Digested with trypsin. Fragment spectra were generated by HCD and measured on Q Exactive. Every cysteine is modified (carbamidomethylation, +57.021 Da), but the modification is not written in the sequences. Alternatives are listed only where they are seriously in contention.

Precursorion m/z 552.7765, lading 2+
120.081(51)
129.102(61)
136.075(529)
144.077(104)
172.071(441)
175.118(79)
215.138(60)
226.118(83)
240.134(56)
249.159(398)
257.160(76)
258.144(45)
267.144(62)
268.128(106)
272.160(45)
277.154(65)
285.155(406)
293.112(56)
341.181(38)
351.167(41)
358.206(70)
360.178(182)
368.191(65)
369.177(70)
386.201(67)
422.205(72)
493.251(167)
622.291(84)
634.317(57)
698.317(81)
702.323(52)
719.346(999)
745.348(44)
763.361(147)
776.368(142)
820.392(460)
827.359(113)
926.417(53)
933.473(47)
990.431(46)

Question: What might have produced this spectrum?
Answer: NGLTPENGFR (confidence 99%)

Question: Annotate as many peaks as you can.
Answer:
- y6, 719.346
- y7, 820.392
- b2, 172.071
- b3, 285.155
- y6++, 360.178
- y4, 493.251
- b3-NH3, 268.128
- a2, 144.077
- y5, 622.291
- y1, 175.118
- a3, 257.160
- b4-NH3, 369.177
- a4, 358.206
- b4, 386.201
- b4-H2O, 368.191
- b3-H2O, 267.144
- int. LT, 215.138
- y6-NH3, 702.323
- imm(F), 120.081
- y8, 933.473
- int. GLT, 272.160
- y6-H2O++, 351.167

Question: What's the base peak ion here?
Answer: The peak at m/z 719.346 belongs to y6, i.e. the last 6 residues (PENGFR), charge 1+.

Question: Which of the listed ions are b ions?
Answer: b2, b3 and b4.